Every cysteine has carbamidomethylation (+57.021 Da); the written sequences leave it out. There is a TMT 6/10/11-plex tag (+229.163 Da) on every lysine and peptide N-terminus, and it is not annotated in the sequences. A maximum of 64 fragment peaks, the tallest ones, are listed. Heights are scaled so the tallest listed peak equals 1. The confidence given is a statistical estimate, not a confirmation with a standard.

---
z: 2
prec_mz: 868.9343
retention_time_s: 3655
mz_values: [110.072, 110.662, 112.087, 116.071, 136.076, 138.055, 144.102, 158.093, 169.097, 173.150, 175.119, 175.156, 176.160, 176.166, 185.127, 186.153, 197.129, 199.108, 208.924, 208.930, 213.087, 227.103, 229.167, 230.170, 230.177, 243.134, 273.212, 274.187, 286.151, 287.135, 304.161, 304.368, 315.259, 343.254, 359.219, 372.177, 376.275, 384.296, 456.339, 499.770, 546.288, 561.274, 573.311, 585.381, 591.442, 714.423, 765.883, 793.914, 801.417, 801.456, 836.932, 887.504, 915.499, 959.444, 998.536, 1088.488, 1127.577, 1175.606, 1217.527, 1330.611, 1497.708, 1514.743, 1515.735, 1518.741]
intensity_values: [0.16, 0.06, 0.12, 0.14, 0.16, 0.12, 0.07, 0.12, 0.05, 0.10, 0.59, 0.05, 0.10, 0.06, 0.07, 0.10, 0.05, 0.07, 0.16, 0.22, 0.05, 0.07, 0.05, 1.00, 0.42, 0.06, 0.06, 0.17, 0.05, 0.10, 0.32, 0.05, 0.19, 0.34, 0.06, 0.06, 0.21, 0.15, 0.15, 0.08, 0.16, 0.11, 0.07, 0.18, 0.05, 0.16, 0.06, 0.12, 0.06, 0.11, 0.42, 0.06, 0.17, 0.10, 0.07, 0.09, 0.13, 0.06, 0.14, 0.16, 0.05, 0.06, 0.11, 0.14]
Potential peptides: {"LLEESNM[+15.9949]ELEER": "99%"}
Mods: oxidation on M7
Formula: C69[13C]4H122N17[15N]O28S
Calculated monoisotopic mass: 1735.8501 Da
Mass error: +2.3 ppm
Explained intensity: 55%
Backbone bonds with an ion: 9 of 11
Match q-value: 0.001
Species: Homo sapiens
Measured neutral mass: 1735.854 Da
Matched peaks: immonium R-NH3 112.087, y1-NH3 158.093, y1 175.119, cleaved tag 230.170, y2-H2O 286.151, y2-NH3 287.135, y2 304.161, a1 315.259, b1 343.254, int(LEE) 372.177, b2 456.339, y4 546.288, b3 585.381, b4 714.423, b5 801.456, precursor-CH4SO^2 836.932, a6 887.504, b6 915.499, y8-CH4SO 959.444, b7-CH4SO 998.536, y9-CH4SO 1088.488, b8-CH4SO 1127.577, y10-CH4SO 1217.527, y11-CH4SO 1330.611

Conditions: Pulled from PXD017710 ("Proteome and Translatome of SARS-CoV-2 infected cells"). Sample from Homo sapiens. Sample details: run type: fraction series; material: cells; fraction: 1. The protein sample was treated with trypsin for digestion. Instrument: Q Exactive HF, HCD.